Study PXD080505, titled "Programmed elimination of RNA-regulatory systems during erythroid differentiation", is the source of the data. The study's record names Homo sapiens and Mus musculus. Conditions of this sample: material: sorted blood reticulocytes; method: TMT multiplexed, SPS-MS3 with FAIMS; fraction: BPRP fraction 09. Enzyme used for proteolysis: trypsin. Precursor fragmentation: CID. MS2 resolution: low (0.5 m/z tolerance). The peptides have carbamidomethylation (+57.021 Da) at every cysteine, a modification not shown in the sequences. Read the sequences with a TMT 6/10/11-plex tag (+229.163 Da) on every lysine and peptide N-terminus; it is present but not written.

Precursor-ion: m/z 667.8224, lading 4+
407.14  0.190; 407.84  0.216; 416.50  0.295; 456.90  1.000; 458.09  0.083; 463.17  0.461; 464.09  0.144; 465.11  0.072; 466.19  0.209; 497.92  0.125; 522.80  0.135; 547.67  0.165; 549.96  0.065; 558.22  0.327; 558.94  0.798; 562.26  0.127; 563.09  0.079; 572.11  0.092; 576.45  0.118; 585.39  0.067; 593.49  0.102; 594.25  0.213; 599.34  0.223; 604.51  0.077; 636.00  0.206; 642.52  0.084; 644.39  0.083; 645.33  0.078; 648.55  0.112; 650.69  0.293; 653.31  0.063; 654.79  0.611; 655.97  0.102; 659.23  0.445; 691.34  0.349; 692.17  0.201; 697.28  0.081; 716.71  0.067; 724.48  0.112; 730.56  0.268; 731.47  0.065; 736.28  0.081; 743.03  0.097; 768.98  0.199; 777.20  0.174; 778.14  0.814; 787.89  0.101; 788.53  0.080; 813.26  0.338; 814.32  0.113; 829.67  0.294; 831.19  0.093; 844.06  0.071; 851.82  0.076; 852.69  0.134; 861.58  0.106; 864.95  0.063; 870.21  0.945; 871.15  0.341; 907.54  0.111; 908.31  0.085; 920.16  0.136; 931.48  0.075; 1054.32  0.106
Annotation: 463.17 y3 | 464.09 y3 isotope | 497.92 y8(2+) | 562.26 y4 | 644.39 b12(2+) | 659.23 b5 | 691.34 y5 | 692.17 y5 isotope | 730.56 b6 | 731.47 b6 isotope | 777.20 y14(2+) | 813.26 y15(2+) | 870.21 y16(2+) | 907.54 y7 | 1054.32 b20(2+)
Putative peptide: AEAASATVNAATANTTSSEEVCQR, probability 0.99
Mods: only the fixed ones | Error: -0.1 ppm | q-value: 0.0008 | From protein: Ankyrin repeat domain-containing protein 9 (Ankrd9, Q8BH83) | Organism: Mus musculus